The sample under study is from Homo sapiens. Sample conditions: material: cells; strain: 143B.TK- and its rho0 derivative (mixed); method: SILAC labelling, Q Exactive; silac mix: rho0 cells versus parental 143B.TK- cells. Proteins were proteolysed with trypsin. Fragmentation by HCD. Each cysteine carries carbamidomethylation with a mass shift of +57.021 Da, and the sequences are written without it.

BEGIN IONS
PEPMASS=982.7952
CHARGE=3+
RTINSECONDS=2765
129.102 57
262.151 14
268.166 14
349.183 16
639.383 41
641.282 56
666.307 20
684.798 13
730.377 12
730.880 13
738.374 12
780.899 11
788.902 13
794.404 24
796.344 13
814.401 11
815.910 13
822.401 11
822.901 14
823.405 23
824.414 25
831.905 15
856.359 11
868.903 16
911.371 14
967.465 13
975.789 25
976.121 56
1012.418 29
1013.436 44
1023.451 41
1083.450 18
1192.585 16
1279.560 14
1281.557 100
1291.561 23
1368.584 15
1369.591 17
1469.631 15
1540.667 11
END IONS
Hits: {"Q(+0.98)EKPAEKPAETPVATSPTATDSTSGDSSR": 0.55, "QEKPAEKPAETPVATSPTATDSTSGDSSR via the M+1 peak": 0.35}
Either deamidation, or the instrument picked a heavier isotope.
Source protein: UV excision repair protein RAD23 homolog B (RAD23B, P54727)
Peak labels under the best match:
m/z 1281.557: y13
m/z 641.282: y13(2+)
m/z 1012.418: y10
m/z 824.414: b16-H2O(2+)
m/z 794.404: b7-H2O
m/z 666.307: b6-H2O
m/z 1083.450: y11
m/z 1369.591: y14 13C
m/z 1192.585: b11-H2O
m/z 349.183: y3
m/z 868.903: y18(2+)
m/z 1469.631: y15
m/z 1368.584: y14
m/z 911.371: y9
m/z 262.151: y2
m/z 268.166: int PVA
m/z 796.344: y8
m/z 684.798: y14(2+)
m/z 730.880: b14-H2O(2+) 13C
m/z 730.377: b14-H2O(2+)
m/z 780.899: b15-H2O(2+)
m/z 1540.667: y16